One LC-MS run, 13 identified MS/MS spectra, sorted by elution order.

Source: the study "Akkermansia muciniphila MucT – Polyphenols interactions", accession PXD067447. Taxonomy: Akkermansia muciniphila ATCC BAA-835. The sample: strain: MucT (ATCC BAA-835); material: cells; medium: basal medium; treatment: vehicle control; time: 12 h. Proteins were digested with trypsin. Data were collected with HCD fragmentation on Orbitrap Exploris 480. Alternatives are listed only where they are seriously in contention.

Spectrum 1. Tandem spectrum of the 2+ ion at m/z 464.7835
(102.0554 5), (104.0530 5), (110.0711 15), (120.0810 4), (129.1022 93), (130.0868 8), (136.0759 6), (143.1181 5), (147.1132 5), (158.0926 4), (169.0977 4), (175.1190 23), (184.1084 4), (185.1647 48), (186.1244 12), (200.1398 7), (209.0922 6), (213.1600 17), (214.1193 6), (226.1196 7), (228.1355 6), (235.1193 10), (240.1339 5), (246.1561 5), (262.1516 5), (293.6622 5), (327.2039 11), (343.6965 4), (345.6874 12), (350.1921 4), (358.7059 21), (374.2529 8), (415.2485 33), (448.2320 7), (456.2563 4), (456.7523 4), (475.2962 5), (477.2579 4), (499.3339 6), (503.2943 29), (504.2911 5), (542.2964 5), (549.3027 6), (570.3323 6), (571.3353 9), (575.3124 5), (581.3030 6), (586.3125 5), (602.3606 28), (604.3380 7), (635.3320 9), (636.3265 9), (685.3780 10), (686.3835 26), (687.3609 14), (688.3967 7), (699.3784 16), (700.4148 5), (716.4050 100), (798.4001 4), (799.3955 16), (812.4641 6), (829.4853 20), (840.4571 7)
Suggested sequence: VLNVEKAR - 99%
Mods: none; Calculated mass: 927.5502 Da
Fragment matches:
| m/z | ion |
|---|---|
| 102.0554 | imm(E) |
| 158.0926 | y1-17 |
| 175.1190 | y1 |
| 185.1647 | a2 |
| 186.1244 | int(NV-28) |
| 200.1398 | int(KA) |
| 213.1600 | b2 |
| 214.1193 | int(NV) |
| 228.1355 | int(LN) |
| 246.1561 | y2 |
| 327.2039 | b3 |
| 350.1921 | y6-17(2+) |
| 358.7059 | y6(2+) |
| 374.2529 | y3 |
| 415.2485 | y7(2+) |
| 503.2943 | y4 |
| 602.3606 | y5 |
| 699.3784 | y6-17 |
| 716.4050 | y6 |
| 812.4641 | y7-17 |
| 829.4853 | y7 |

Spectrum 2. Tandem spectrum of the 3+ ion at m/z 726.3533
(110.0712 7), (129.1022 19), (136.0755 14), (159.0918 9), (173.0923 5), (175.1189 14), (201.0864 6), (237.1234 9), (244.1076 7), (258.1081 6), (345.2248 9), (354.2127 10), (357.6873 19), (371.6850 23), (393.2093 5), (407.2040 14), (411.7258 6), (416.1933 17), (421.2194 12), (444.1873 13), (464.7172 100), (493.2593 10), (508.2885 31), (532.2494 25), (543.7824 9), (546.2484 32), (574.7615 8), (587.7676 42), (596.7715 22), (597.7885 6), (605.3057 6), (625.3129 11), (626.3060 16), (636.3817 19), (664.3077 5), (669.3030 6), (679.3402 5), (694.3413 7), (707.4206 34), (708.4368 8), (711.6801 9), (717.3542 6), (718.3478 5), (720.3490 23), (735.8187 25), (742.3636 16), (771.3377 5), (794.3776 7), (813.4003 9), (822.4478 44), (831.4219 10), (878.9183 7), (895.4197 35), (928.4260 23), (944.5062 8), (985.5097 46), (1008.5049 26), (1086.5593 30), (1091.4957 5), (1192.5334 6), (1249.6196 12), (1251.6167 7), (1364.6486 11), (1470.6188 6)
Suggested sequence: TYRPSHADYTYDAKYGIR - 99%
Mods: none; Calculated mass: 2176.0338 Da
Fragment matches:
| m/z | ion |
|---|---|
| 110.0712 | imm(H) |
| 136.0755 | imm(Y) |
| 175.1189 | y1 |
| 237.1234 | a2 |
| 345.2248 | y3 |
| 354.2127 | y6(2+) |
| 371.6850 | b6(2+) |
| 407.2040 | b7(2+) |
| 411.7258 | y7(2+) |
| 421.2194 | b3 |
| 464.7172 | b8(2+) |
| 493.2593 | y8(2+) |
| 508.2885 | y4 |
| 543.7824 | y9(2+) |
| 546.2484 | b9(2+) |
| 587.7676 | b10-18(2+) |
| 596.7715 | b10(2+) |
| 605.3057 | b5 |
| 625.3129 | y10(2+) |
| 636.3817 | y5 |
| 669.3030 | b11-18(2+) |
| 707.4206 | y6 |
| 718.3478 | y12(2+) |
| 720.3490 | precursor-18(3+) |
| 735.8187 | b12(2+) |
| 742.3636 | b6 |
| 771.3377 | b13(2+) |
| 813.4003 | b7 |
| 822.4478 | y7 |
| 878.9183 | y15(2+) |
| 928.4260 | b8 |
| 985.5097 | y8 |
| 1086.5593 | y9 |
| 1091.4957 | b9 |
| 1192.5334 | b10 |
| 1249.6196 | y10 |
| 1364.6486 | y11 |
| 1470.6188 | b12 |

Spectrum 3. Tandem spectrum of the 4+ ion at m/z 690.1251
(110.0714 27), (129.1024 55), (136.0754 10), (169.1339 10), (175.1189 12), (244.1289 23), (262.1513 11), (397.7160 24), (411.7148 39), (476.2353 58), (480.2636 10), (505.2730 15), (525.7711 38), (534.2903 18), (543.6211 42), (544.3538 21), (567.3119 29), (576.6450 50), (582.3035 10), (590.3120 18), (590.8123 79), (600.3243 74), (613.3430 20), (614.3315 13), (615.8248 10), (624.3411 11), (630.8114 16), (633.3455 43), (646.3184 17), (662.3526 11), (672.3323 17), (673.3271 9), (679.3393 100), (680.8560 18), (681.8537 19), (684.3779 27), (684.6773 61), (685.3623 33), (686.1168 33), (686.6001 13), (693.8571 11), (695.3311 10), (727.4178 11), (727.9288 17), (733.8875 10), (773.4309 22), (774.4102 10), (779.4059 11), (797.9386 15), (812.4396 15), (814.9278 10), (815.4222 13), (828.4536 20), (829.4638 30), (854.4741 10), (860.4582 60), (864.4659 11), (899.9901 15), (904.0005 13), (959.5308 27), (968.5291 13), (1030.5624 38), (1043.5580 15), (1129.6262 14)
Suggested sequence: GIGRETAHEVIKEHAVAVSNDLRAGK - 99%
Mods: none; Calculated mass: 2756.4682 Da
Fragment matches:
| m/z | ion |
|---|---|
| 110.0714 | imm(H) |
| 129.1024 | y1-18 |
| 411.7148 | b8(2+) |
| 476.2353 | b9(2+) |
| 480.2636 | y9(2+) |
| 525.7711 | b10(2+) |
| 543.6211 | b15(3+) |
| 544.3538 | y5 |
| 576.6450 | b16(3+) |
| 582.3035 | b11(2+) |
| 600.3243 | b17(3+) |
| 614.3315 | b6 |
| 633.3455 | b18(3+) |
| 662.3526 | b19(3+) |
| 685.3623 | b7 |
| 733.8875 | y14(2+) |
| 773.4309 | y7 |
| 779.4059 | b14(2+) |
| 797.9386 | y15(2+) |
| 814.9278 | b15(2+) |
| 815.4222 | b15(2+) iso1 |
| 828.4536 | b23(3+) |
| 854.4741 | y16(2+) |
| 860.4582 | y8 |
| 864.4659 | b16(2+) |
| 899.9901 | b17(2+) |
| 904.0005 | y17(2+) |
| 959.5308 | y9 |
| 968.5291 | y18(2+) |
| 1030.5624 | y10 |
| 1129.6262 | y11 |

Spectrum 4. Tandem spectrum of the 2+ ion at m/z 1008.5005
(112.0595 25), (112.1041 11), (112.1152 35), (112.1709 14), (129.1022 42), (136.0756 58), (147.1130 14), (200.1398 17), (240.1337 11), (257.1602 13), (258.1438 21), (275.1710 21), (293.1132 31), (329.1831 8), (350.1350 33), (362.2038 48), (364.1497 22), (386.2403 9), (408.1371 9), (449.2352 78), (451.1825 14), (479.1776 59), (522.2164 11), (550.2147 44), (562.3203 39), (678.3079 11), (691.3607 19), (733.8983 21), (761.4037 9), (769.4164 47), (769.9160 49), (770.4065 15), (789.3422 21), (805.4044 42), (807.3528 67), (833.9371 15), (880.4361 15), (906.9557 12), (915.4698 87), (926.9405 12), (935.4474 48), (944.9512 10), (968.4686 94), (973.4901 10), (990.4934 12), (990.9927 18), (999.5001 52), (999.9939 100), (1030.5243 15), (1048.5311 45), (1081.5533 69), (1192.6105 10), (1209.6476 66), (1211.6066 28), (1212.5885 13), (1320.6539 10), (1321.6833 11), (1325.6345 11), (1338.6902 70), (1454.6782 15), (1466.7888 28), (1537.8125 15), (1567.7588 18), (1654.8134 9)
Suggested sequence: ADYEAKEKIYNELSSQK - 99%
Mods: none; Calculated mass: 2014.9848 Da
Fragment matches:
| m/z | ion |
|---|---|
| 129.1022 | y1-18 |
| 136.0756 | imm(Y) |
| 147.1130 | y1 |
| 200.1398 | int(AK) |
| 257.1602 | y2-18 |
| 258.1438 | y2-17 |
| 275.1710 | y2 |
| 293.1132 | int(YE) |
| 329.1831 | int(EAK) |
| 350.1350 | b3 |
| 362.2038 | y3 |
| 364.1497 | int(YEA) |
| 386.2403 | int(KEK) |
| 408.1371 | int(DYE) |
| 449.2352 | y4 |
| 451.1825 | a4 |
| 479.1776 | b4 |
| 522.2164 | a5 |
| 550.2147 | b5 |
| 562.3203 | y5 |
| 678.3079 | b6 |
| 691.3607 | y6 |
| 733.8983 | y12(2+) |
| 769.4164 | y13(2+) |
| 769.9160 | y13(2+) iso1 |
| 789.3422 | b7-18 |
| 805.4044 | y7 |
| 807.3528 | b7 |
| 833.9371 | y14(2+) |
| 906.9557 | y15-17(2+) |
| 915.4698 | y15(2+) |
| 926.9405 | b16-17(2+) |
| 935.4474 | b8 |
| 968.4686 | y8 |
| 999.5001 | precursor-18(2+) |
| 999.9939 | precursor-17(2+) |
| 1030.5243 | b9-18 |
| 1048.5311 | b9 |
| 1081.5533 | y9 |
| 1192.6105 | y10-17 |
| 1209.6476 | y10 |
| 1325.6345 | b11 |
| 1338.6902 | y11 |
| 1454.6782 | b12 |
| 1466.7888 | y12 |
| 1537.8125 | y13 |
| 1567.7588 | b13 |

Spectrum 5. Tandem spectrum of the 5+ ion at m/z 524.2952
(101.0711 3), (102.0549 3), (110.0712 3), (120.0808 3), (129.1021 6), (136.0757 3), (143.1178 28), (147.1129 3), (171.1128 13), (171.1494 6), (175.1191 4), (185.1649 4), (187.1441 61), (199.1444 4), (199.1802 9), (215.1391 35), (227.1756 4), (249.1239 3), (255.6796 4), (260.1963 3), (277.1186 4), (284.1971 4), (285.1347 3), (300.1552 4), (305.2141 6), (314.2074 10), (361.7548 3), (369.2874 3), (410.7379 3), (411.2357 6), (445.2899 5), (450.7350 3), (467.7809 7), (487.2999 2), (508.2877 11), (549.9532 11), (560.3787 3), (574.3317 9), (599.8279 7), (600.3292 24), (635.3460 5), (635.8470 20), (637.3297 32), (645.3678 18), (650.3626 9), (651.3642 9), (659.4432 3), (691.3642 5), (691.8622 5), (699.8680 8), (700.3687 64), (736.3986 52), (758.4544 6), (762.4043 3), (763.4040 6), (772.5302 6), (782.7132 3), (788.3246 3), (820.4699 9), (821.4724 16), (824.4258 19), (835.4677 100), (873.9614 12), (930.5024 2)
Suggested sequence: RGKPVVLAASTHDGEEVLIAEAARK - 90%
Mods: none; Calculated mass: 2616.4347 Da
Fragment matches:
| m/z | ion |
|---|---|
| 102.0549 | imm(E) |
| 110.0712 | imm(H) |
| 129.1021 | y1-18 |
| 147.1129 | y1 |
| 445.2899 | y4 |
| 549.9532 | b16(3+) |
| 574.3317 | y5 |
| 645.3678 | y6 |
| 691.8622 | y13-18(2+) |
| 758.4544 | y7 |
| 824.4258 | b16(2+) |
| 873.9614 | b17(2+) |
| 930.5024 | b18(2+) |

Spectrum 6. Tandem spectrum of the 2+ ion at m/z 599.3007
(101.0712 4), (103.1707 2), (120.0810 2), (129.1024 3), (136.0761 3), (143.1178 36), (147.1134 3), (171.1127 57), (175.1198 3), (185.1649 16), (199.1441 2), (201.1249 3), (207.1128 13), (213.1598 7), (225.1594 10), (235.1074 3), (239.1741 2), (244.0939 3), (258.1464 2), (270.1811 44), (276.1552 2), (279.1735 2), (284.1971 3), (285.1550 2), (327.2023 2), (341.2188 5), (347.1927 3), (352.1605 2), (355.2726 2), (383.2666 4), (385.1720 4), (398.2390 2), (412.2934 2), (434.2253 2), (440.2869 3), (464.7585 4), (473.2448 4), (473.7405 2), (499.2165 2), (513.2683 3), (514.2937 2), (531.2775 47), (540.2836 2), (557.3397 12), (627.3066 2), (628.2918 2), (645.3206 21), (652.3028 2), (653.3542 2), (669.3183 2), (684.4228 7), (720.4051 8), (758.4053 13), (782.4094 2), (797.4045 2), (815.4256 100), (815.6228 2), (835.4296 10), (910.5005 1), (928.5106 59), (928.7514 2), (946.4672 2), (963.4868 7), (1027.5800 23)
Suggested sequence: SFQDYPTIAR - 90%
Mods: none; Calculated mass: 1196.5826 Da
Fragment matches:
| m/z | ion |
|---|---|
| 101.0712 | imm(Q) |
| 120.0810 | imm(F) |
| 136.0761 | imm(Y) |
| 175.1198 | y1 |
| 207.1128 | a2 |
| 235.1074 | b2 |
| 279.1735 | y5(2+) |
| 473.2448 | y8-18(2+) |
| 557.3397 | y5 |
| 720.4051 | y6 |
| 835.4296 | y7 |
| 946.4672 | y8-17 |
| 963.4868 | y8 |
Probable second peptide in the scan: AVVLGLNPSAEK (2+, m/z 599.35): y1 147.1134, b2 171.1127, b3 270.1811, y2 276.1552, y3 347.1927, b4 383.2666, y4 434.2253, b5 440.2869, y5 531.2775, y6 645.3206, y7 758.4053, y8 815.4256, y9 928.5106, y10 1027.5800

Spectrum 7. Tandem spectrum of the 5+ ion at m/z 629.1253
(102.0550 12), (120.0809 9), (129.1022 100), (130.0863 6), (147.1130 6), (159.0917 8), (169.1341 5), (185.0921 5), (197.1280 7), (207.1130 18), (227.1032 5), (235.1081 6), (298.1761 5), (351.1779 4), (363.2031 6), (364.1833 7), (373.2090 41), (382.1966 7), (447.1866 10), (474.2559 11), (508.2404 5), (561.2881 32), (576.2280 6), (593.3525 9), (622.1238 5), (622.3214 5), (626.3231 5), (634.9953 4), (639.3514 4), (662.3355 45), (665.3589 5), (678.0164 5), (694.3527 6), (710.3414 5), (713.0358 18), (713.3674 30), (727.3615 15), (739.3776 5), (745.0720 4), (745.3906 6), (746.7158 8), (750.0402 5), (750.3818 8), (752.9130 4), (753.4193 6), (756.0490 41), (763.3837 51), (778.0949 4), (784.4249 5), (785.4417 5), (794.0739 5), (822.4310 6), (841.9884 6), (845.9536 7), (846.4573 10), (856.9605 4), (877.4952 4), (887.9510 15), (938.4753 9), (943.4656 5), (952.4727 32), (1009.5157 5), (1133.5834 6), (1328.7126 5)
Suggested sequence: SFKPVTPSNRYKVWPSFDEITTSTPEK - 99%
Mods: none; Calculated mass: 3140.5819 Da
Fragment matches:
| m/z | ion |
|---|---|
| 102.0550 | imm(E) |
| 120.0809 | imm(F) |
| 129.1022 | y1-18 |
| 130.0863 | y1-17 |
| 147.1130 | y1 |
| 159.0917 | imm(W) |
| 169.1341 | int(PV-28) |
| 185.0921 | int(PS) |
| 197.1280 | int(PV) |
| 207.1130 | a2 |
| 227.1032 | int(PE) |
| 235.1081 | b2 |
| 298.1761 | int(PVT) |
| 363.2031 | b3 |
| 373.2090 | y3 |
| 382.1966 | y7(2+) |
| 447.1866 | int(PSFD) |
| 474.2559 | y4 |
| 561.2881 | y5 |
| 576.2280 | int(PSFDE) |
| 622.3214 | y16(3+) |
| 662.3355 | y6 |
| 713.0358 | b18(3+) |
| 713.3674 | b18(3+) iso1 |
| 752.9130 | b13(2+) |
| 753.4193 | b13(2+) iso1 |
| 756.0490 | b19(3+) |
| 763.3837 | y7 |
| 845.9536 | b14(2+) |
| 846.4573 | b14(2+) iso1 |

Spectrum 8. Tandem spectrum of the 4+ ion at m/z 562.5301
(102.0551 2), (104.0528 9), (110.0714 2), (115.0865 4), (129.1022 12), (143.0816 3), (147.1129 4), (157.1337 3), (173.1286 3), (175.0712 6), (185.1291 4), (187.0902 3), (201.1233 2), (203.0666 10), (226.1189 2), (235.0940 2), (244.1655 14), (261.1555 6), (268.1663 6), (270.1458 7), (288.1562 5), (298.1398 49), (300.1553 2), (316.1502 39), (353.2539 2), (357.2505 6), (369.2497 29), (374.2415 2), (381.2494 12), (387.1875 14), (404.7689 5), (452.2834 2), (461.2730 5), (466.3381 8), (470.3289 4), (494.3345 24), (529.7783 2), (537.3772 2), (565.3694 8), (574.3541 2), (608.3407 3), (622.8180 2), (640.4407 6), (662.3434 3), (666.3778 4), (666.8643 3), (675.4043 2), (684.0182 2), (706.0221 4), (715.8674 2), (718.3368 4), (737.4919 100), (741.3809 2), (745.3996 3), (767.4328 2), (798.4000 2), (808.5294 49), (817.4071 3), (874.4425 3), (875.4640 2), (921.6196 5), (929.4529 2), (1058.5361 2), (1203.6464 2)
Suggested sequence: MMERLGVADGEALEHSFLNK - 90%
Mods: none; Calculated mass: 2246.0824 Da
Fragment matches:
| m/z | ion |
|---|---|
| 102.0551 | imm(E) |
| 104.0528 | imm(M) |
| 110.0714 | imm(H) |
| 129.1022 | y1-18 |
| 147.1129 | y1 |
| 235.0940 | a2 |
| 261.1555 | y2 |
| 374.2415 | y3 |
| 608.3407 | y5 |
| 622.8180 | y11(2+) |
| 662.3434 | y18(3+) |
| 706.0221 | y19(3+) |
| 718.3368 | b6 |
| 745.3996 | y6 |
| 817.4071 | b7 |
| 874.4425 | y7 |
| 1058.5361 | y19(2+) |

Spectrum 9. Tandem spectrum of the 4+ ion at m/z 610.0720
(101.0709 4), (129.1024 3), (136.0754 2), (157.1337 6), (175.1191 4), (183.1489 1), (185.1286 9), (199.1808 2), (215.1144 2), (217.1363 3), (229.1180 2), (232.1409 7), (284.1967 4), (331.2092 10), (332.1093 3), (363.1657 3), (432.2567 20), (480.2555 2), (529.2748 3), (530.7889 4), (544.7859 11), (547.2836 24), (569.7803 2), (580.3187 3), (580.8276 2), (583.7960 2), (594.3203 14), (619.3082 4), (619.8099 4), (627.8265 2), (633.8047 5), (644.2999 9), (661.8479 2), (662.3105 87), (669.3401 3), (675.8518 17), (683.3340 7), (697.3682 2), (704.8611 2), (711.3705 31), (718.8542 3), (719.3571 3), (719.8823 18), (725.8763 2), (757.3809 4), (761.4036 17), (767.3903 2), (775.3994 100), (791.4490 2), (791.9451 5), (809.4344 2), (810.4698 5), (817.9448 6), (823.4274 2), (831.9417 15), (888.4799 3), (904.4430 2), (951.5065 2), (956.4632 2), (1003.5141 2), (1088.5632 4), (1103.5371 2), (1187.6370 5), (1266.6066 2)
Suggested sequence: LAVYFSNRHVYAQIIDDTVGR - 98%
Mods: none; Calculated mass: 2436.2550 Da
Fragment matches:
| m/z | ion |
|---|---|
| 101.0709 | imm(Q) |
| 136.0754 | imm(Y) |
| 157.1337 | a2 |
| 175.1191 | y1 |
| 185.1286 | b2 |
| 215.1144 | y2-17 |
| 229.1180 | int(ID) |
| 232.1409 | y2 |
| 284.1967 | b3 |
| 331.2092 | y3 |
| 332.1093 | int(DDT) |
| 363.1657 | int(YAQ) |
| 432.2567 | y4 |
| 529.2748 | y5-18 |
| 544.7859 | b9(2+) |
| 547.2836 | y5 |
| 644.2999 | y6-18 |
| 662.3105 | y6 |
| 669.3401 | b17(3+) |
| 675.8518 | b11(2+) |
| 711.3705 | b12(2+) |
| 757.3809 | y7-18 |
| 775.3994 | y7 |
| 823.4274 | b14-17(2+) |
| 831.9417 | b14(2+) |
| 888.4799 | y8 |
| 951.5065 | b8 |
| 1003.5141 | b17(2+) |
| 1088.5632 | b9 |
| 1187.6370 | b10 |

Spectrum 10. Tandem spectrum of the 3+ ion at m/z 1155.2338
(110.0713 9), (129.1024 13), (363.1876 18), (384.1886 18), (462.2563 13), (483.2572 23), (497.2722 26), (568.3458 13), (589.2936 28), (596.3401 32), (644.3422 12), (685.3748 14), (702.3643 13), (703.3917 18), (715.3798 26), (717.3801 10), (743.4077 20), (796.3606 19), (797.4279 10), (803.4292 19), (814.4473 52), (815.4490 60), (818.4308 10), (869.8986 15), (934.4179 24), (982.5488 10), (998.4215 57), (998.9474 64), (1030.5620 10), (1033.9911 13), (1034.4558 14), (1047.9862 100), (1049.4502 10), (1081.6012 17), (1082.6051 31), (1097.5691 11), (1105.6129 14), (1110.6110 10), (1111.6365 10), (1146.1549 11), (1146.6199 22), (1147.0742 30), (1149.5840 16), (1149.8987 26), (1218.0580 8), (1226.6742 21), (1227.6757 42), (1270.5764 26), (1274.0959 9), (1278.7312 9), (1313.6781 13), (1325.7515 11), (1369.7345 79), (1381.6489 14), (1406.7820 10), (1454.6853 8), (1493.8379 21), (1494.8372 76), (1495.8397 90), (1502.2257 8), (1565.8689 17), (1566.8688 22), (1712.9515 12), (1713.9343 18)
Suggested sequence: TLSSGRASYSMEPSHFEQVPQNLVDQIVSEK - 90%
Mods: none; Calculated mass: 3462.6725 Da
Fragment matches:
| m/z | ion |
|---|---|
| 110.0713 | imm(H) |
| 129.1024 | y1-18 |
| 363.1876 | y3 |
| 462.2563 | y4 |
| 685.3748 | y12(2+) |
| 703.3917 | y6 |
| 796.3606 | b15(2+) |
| 818.4308 | y7 |
| 869.8986 | b16(2+) |
| 934.4179 | b17(2+) |
| 1030.5620 | y9 |
| 1047.9862 | b19(2+) |
| 1097.5691 | y19(2+) |
| 1270.5764 | b12 |
| 1274.0959 | b23(2+) |
| 1369.7345 | y12 |
| 1454.6853 | b14 |
Probable second peptide in the scan: VPASQIFAPGLPVQVTIKDQQA (2+, m/z 1154.15): b5 483.2572, y5 589.2936, b6 596.3401, b7 743.4077, y7 803.4292, b8 814.4473, b11 1081.6012, y11 1226.6742, y14 1493.8379

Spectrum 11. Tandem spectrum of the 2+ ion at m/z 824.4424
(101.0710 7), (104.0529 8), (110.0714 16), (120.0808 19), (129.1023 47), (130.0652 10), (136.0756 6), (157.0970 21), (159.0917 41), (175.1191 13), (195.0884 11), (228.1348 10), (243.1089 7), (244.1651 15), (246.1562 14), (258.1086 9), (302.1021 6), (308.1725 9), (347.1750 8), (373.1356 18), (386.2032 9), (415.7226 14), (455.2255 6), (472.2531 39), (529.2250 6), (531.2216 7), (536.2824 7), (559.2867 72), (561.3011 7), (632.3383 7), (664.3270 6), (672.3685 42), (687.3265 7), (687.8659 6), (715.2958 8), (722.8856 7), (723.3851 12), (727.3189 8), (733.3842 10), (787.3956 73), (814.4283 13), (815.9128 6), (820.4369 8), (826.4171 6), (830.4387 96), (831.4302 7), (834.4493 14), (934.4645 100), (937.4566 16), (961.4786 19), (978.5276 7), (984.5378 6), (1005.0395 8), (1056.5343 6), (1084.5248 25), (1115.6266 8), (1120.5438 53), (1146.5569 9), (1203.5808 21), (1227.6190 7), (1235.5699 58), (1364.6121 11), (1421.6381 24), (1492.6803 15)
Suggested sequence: HGLIDQGLPALWCPK - 90%
Mods: none; Calculated mass: 1646.8603 Da
Fragment matches:
| m/z | ion |
|---|---|
| 101.0710 | imm(Q) |
| 110.0714 | imm(H) |
| 129.1023 | y1-18 |
| 159.0917 | imm(W) |
| 195.0884 | b2 |
| 244.1651 | y2 |
| 308.1725 | b3 |
| 347.1750 | y3 |
| 536.2824 | b5 |
| 814.4283 | y7 |
| 834.4493 | b8 |
| 984.5378 | y9 |
| 1115.6266 | b11 |
| 1227.6190 | y11 |
Probable second peptide in the scan: GVAGEDWFDISPEAR (2+, m/z 824.89): b2 157.0970, y1 175.1191, b3 228.1348, y2 246.1562, y4 472.2531, b6 529.2250, y5 559.2867, y6 672.3685, y7 787.3956, y8 934.4645, y9 1120.5438, y10 1235.5699, y11 1364.6121, y12 1421.6381, y13 1492.6803

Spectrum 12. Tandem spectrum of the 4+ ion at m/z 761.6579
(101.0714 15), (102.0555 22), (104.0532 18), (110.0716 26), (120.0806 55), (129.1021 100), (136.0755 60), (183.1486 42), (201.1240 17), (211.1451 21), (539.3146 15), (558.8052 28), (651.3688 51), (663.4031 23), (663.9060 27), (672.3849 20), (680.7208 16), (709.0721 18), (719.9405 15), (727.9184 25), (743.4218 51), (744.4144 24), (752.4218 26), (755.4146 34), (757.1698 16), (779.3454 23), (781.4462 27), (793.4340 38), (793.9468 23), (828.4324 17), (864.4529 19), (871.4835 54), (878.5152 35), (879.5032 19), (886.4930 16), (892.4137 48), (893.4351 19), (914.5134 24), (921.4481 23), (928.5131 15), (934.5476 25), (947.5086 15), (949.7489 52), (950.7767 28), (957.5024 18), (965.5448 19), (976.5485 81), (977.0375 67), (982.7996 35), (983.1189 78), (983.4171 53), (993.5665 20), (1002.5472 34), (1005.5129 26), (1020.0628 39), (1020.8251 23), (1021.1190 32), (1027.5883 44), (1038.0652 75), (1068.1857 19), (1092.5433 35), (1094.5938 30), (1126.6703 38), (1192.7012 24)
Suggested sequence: GERDGYTLLSPLGVMYVLNALGGKHGIGR - 90%
Mods: none; Calculated mass: 3042.6073 Da
Fragment matches:
| m/z | ion |
|---|---|
| 102.0555 | imm(E) |
| 104.0532 | imm(M) |
| 110.0716 | imm(H) |
| 136.0755 | imm(Y) |
| 539.3146 | y5 |
| 651.3688 | y19(3+) |
| 727.9184 | y14(2+) |
| 757.1698 | precursor-18(4+) |
| 779.3454 | b7 |
| 781.4462 | y8 |
| 793.4340 | y15(2+) |
| 871.4835 | y17(2+) |
| 892.4137 | b8 |
| 965.5448 | y10 |
| 976.5485 | y19(2+) |
| 1005.5129 | b9 |
| 1020.0628 | y20(2+) |
| 1092.5433 | b10 |
| 1192.7012 | y12 |

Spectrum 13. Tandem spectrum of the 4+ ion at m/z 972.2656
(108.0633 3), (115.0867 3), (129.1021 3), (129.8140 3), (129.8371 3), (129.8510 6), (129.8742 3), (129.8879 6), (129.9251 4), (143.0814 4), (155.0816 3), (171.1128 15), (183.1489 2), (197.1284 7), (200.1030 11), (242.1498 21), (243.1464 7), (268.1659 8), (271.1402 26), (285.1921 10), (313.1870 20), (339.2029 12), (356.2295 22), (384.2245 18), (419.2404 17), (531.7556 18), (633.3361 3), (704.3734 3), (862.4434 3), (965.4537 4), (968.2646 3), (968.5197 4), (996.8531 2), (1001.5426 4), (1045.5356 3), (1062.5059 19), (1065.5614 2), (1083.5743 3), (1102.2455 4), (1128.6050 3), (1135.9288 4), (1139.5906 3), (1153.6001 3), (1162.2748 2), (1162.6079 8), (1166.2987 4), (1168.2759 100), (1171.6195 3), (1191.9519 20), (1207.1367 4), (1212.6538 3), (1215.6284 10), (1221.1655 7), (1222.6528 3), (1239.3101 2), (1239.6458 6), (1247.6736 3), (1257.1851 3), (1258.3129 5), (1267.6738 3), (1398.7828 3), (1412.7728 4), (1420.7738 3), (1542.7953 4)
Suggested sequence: LGAAAPTGLFWGTRTLLQMLRQTPGSVPCGTAVDFPR - 90%
Mods: none; Calculated mass: 3885.0182 Da
Fragment matches:
| m/z | ion |
|---|---|
| 115.0867 | int(AA-28) |
| 143.0814 | int(AA) |
| 155.0816 | int(PG) |
| 171.1128 | b2 |
| 197.1284 | int(VP) |
| 200.1030 | int(GAA) |
| 242.1498 | b3 |
| 271.1402 | int(GAAA) |
| 285.1921 | a4 |
| 313.1870 | b4 |
| 356.2295 | a5 |
| 384.2245 | b5 |
| 419.2404 | y3 |
| 531.7556 | y10(2+) |
| 633.3361 | y5 |
| 704.3734 | y6 |
| 862.4434 | y8 |
| 965.4537 | y9 |
| 1045.5356 | y28(3+) |
| 1062.5059 | y10 |
| 1102.2455 | y30(3+) |
| 1135.9288 | y31(3+) |
| 1168.2759 | y32(3+) |
| 1191.9519 | y33(3+) |
| 1215.6284 | y34(3+) |
| 1239.3101 | y35(3+) |
| 1239.6458 | y35(3+) iso1 |
| 1258.3129 | y36(3+) |
| 1412.7728 | b27(2+) |